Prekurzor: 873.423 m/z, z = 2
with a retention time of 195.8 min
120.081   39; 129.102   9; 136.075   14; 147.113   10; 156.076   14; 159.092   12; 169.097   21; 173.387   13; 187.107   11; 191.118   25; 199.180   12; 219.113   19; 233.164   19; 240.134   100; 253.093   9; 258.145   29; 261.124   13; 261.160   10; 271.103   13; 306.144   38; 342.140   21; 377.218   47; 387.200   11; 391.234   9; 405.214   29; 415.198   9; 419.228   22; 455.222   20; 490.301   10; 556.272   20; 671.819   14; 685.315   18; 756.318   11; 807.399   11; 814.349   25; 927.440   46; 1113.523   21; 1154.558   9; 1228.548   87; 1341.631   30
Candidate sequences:
* VSAFIDWIEETIAS(+27.99)H [90%]
Modified residues: formylation on S14 | Elemental formula: C80H116N18O26 | Theoretical neutral mass: 1744.8308 Da | Intensity explained: 85% | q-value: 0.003 | Observed mass: 1744.831 Da
Peak assignments: immonium F = 120.081; y1 = 156.076; immonium W = 159.092; b2-H2O = 169.097; b2 = 187.107; int. AF-CO = 191.118; int. AF = 219.113; int. FI-CO = 233.164; b3-H2O = 240.134; y2-H2O = 253.093; b3 = 258.145; int. FI = 261.160; y2 = 271.103; int. SAF = 306.144; y3 = 342.140; a4 = 377.218; b4-H2O = 387.200; b4 = 405.214; int. IDW = 415.198; int. SAFI = 419.228; y4 = 455.222; y5 = 556.272; y6 = 685.315; y7 = 814.349; y8 = 927.440; y9 = 1113.523; y10 = 1228.548; y11 = 1341.631

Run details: Conditions of this sample: organism: human gut microbiota; material: fecal microbes (stool). Protease used: trypsin. The spectra come from Orbitrap Fusion, and fragmentation was by HCD.